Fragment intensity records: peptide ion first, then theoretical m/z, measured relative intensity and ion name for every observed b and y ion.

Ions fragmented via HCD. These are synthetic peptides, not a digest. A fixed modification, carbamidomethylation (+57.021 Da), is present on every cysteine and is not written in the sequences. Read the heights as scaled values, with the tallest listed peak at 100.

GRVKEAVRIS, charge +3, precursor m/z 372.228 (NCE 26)
106.050 | 9.0 y1
214.130 | 34.0 b2
273.174 | 8.0 y5^2+
285.672 | 45.0 b5^2+
313.198 | 21.0 b3
321.190 | 19.0 b6^2+
375.235 | 29.0 y3
401.743 | 6.0 y7^2+
441.293 | 54.0 b4
448.775 | 21.0 b8^2+
474.303 | 62.0 y4
545.341 | 100.0 y5
570.336 | 12.0 b5
674.383 | 44.0 y6

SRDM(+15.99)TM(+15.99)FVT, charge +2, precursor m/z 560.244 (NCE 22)
120.066 | 13.0 y1
219.134 | 13.0 y2
244.140 | 2.0 b2
366.202 | 4.0 y3
377.647 | 16.0 b6^2+
451.181 | 94.0 b7^2+
500.715 | 100.0 b8^2+
506.203 | 3.0 b4
607.250 | 4.0 b5
754.286 | 33.0 b6
901.354 | 83.0 b7
1000.423 | 21.0 b8

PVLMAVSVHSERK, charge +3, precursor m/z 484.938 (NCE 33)
147.113 | 41.0 y1
197.128 | 100.0 b2
303.214 | 11.0 y2
310.213 | 23.0 b3
328.677 | 26.0 y5^2+
378.212 | 13.0 y6^2+
421.728 | 21.0 y7^2+
432.257 | 5.0 y3
441.253 | 8.0 b4
467.763 | 7.0 b9^2+
471.262 | 25.0 y8^2+
506.780 | 53.0 y9^2+
512.290 | 9.0 b5
519.289 | 39.0 y4
572.301 | 75.0 y10^2+
611.359 | 5.0 b6
628.843 | 87.0 y11^2+
656.347 | 65.0 y5
678.377 | 26.0 y12^2+
698.391 | 10.0 b7
755.416 | 24.0 y6
842.448 | 73.0 y7
941.516 | 26.0 y8
1012.553 | 36.0 y9
1143.594 | 11.0 y10

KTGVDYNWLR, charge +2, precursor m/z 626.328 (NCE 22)
175.119 | 18.4 y1
230.150 | 26.3 b2
288.203 | 5.3 y2
386.240 | 15.8 b4
474.282 | 5.3 y3
483.246 | 3.9 y7^2+
501.267 | 38.2 b5
562.280 | 25.0 y9^2+
588.325 | 7.9 y4
664.330 | 3.9 b6
751.389 | 48.7 y5
778.373 | 2.6 b7
866.416 | 32.9 y6
964.452 | 2.6 b8
1022.505 | 57.9 y8
1077.536 | 9.2 b9
1123.553 | 100.0 y9